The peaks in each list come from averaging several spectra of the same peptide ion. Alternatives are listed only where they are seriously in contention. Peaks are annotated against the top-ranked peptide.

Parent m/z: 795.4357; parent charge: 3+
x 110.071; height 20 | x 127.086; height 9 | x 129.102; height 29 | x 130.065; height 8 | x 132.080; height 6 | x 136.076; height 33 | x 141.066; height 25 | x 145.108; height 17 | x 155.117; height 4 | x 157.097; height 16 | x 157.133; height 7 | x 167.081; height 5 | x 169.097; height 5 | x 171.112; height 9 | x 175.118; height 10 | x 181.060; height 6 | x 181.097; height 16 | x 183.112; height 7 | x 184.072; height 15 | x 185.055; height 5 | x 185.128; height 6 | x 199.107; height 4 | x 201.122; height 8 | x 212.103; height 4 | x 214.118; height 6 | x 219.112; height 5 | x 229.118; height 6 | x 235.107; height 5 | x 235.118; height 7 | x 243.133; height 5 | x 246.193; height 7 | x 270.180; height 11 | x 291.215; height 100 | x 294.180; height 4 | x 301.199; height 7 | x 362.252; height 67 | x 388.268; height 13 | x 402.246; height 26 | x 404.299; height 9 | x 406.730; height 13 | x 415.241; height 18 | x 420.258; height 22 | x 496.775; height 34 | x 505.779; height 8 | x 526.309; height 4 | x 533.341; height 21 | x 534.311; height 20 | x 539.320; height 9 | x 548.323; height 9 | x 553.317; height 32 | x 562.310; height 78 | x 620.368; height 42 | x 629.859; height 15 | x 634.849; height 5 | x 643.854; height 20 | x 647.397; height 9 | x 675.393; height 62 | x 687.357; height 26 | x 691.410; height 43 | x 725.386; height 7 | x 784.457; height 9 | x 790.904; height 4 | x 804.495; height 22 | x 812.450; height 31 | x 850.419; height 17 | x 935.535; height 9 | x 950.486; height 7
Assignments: y1 at 291.215 | y2 at 420.258 | y3 at 533.341 | y4 at 620.368 | y5 at 691.410 | y6 at 804.495 | y7 at 935.535 | b2 at 301.199 | b3 at 415.241 | b4 at 562.310 | b5 at 675.393 | b6 at 812.450 | b6++ at 406.730 | b8++ at 505.779 | b10++ at 643.854 | b11++ at 725.386 | b12++ at 790.904 | y2-H2O at 402.246 | b8-H2O++ at 496.775 | b9-H2O++ at 553.317 | b10-H2O++ at 634.849 | a4 at 534.311 | a5 at 647.397 | a6 at 784.457 | internal-LA-CO at 157.133 | internal-PT-CO at 171.112 | internal-PT-H2O at 181.097 | internal-SL-H2O at 183.112 | internal-LA at 185.128 | internal-PT at 199.107 | internal-SL at 201.122 | internal-VN at 214.118 | internal-HP at 235.118 | internal-LE at 243.133 | immonium H at 110.071 | immonium Y at 136.076 | whole tag at 145.108
Peptide call: (+144.10)-GVNFIHPTIYYMLASLEK(+144.10), very high
Modified residues: an iTRAQ 4-plex tag on the N-terminus and an iTRAQ 4-plex tag on K18; Elemental formula: C107[13C]6H174N24[15N]2O28S; Share of listed intensity explained: 68%; Residues whose order the peaks leave open: G1-V2, P7-T8, I9-Y10

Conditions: Organism: Plasmodium falciparum. How were the ions fragmented? By HCD.